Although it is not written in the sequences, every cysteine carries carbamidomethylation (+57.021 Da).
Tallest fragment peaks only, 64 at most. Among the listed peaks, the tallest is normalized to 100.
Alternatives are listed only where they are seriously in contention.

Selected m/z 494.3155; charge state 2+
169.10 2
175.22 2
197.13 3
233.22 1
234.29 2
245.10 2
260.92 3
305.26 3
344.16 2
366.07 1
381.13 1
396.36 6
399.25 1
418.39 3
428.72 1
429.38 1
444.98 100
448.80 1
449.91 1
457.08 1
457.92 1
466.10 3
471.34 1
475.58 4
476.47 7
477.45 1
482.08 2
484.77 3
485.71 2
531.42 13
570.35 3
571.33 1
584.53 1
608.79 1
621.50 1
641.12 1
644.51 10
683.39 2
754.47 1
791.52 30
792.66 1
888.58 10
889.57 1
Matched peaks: 305.26 is y3, 418.39 is y4, 531.42 is y5, 644.51 is y6, 791.52 is y7, 396.36 is y7^2+, 888.58 is y8, 444.98 is y8^2+, 197.13 is b2, 344.16 is b3, 570.35 is b5, 683.39 is b6, 571.33 is b5 isotope, 792.66 is y7 isotope, 889.57 is y8 isotope
Proposed peptides:
#1 VPFILLASK (99%)
Modifications: none; Monoisotopic mass: 986.6165 Da; Cleavages seen: 6 of 8

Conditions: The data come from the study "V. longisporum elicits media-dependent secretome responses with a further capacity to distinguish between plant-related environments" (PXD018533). The sample under study is from Verticillium longisporum. Protease: trypsin. Spectra were recorded on LTQ Orbitrap Velos using CID fragmentation. Fragment m/z values are accurate only to about 0.5.